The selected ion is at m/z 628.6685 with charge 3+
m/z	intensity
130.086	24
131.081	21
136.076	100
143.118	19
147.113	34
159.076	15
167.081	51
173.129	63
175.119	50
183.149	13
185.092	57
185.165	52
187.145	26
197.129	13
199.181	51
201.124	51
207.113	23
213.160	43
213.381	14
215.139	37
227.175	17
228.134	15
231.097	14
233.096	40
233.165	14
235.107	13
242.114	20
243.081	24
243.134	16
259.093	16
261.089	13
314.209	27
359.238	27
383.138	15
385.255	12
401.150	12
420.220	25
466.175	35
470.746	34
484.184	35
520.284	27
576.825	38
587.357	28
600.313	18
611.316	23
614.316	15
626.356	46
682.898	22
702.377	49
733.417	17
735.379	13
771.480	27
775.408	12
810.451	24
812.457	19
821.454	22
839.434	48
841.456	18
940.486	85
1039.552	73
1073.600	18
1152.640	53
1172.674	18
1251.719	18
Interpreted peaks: 175.119: y1 +R | 359.238: y3 +LA | 587.357: y5 +LD | 702.377: y6 +D | 839.434: y7 +H | 420.220: y7^2+ | 940.486: y8 +T | 470.746: y8^2+ | 1039.552: y9 +V | 520.284: y9^2+ | 1152.640: y10 +I | 576.825: y10^2+ | 1251.719: y11 +V | 626.356: y11^2+ | 682.898: y12^2+ +L | 733.417: y13^2+ +T | 812.457: y15^2+ +GT | 261.089: b2 +EM | 243.081: b2-H2O | 401.150: b4-H2O | 233.096: a2 | 314.209: internal-TLV
Best hit: EMGTTLVIVTHDLDLAR (confidence 99%)
Modifications: none
Error: +0.8 ppm
Bond coverage: 12 of 16
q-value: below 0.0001
Measured neutral mass: 1882.984 Da
Order not fixed by the main ion series: E1-M2, G3-T4, L13-D14, L15-A16

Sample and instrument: organism=Maribacter sp. MAR_2009_72. Proteins were digested with trypsin. Fragmentation: HCD; instrument: Q Exactive HF.